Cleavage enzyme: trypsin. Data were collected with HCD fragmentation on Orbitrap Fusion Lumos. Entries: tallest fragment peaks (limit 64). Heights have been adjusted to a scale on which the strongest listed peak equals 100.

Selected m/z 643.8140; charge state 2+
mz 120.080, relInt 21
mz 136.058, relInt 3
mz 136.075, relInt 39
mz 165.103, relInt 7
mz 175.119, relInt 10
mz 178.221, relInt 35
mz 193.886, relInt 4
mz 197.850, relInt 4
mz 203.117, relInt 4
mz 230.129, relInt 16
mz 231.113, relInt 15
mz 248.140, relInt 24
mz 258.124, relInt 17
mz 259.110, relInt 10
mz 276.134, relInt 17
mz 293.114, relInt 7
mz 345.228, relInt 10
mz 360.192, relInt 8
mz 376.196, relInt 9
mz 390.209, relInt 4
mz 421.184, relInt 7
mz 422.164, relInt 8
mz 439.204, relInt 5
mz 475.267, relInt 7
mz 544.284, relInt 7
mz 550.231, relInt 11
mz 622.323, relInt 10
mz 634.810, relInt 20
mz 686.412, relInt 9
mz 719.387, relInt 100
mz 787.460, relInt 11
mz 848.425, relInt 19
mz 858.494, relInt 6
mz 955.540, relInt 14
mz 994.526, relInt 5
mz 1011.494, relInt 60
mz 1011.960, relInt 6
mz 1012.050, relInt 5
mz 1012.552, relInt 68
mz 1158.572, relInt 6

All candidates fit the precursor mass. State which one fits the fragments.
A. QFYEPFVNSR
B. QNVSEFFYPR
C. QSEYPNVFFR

A. Ion matches (b and y): 11 for A, 2 for B and 3 for C.

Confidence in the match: very strong, 99%
Marked peaks: 120.080 -> Imm-F, 136.075 -> Imm-Y, 175.119 -> y(1), 248.140 -> a(2), 258.124 -> b(2)-H2O, 259.110 -> b(2)-NH3, 276.134 -> b(2), 293.114 -> internal YE, 360.192 -> y(6)++, 376.196 -> y(3), 421.184 -> b(3)-H2O, 422.164 -> b(3)-NH3, 439.204 -> b(3), 475.267 -> y(4), 550.231 -> b(4)-H2O, 622.323 -> y(5), 634.810 -> p-H2O++, 719.387 -> y(6), 848.425 -> y(7), 1011.494 -> y(8), 1158.572 -> y(9)